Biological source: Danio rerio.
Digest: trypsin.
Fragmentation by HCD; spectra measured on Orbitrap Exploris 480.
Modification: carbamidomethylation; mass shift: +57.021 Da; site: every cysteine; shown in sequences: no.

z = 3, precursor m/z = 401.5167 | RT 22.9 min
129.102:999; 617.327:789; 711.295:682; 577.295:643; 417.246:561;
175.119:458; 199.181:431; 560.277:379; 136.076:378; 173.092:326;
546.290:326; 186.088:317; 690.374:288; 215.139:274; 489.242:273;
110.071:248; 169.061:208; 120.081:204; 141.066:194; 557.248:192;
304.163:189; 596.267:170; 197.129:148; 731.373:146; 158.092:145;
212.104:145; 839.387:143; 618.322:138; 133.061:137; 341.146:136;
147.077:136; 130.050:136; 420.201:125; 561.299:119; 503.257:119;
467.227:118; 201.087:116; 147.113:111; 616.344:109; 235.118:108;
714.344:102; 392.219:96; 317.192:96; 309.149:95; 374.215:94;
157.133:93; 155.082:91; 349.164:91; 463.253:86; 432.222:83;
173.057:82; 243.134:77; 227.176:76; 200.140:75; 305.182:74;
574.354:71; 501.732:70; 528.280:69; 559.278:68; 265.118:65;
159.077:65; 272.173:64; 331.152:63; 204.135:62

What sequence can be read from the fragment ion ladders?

The neutral mass calculated from the precursor m/z 401.5167 and charge 3+ is 1201.528 Da.

y series read C-terminus first; origin at water plus a proton (19.018):
y1 175.119: +156.101 = R
y2 304.163: +129.044 = E
y3 467.227: +163.064 = Y
y4 596.267: +129.040 = E
y5 711.295: +115.028 = D
y6 839.387: +128.092 = K
Remainder from the last y ion to MH+: 363.15 = an unresolved gap

Partial sequence: {363.15}KDEYER.

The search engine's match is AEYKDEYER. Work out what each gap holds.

Gap 363.15 -> AEY (363.143)
The whole peptide comes to 1201.525 Da, against 1201.528 measured.

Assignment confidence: 0.99
Fragment matches:
136.076 imm. Y
158.092 y1-NH3
173.092 a2
175.119 y1
201.087 b2
304.163 y2
420.201 y6 2+
467.227 y3
501.732 y7 2+
557.248 y8-H2O 2+
596.267 y4
711.295 y5
839.387 y6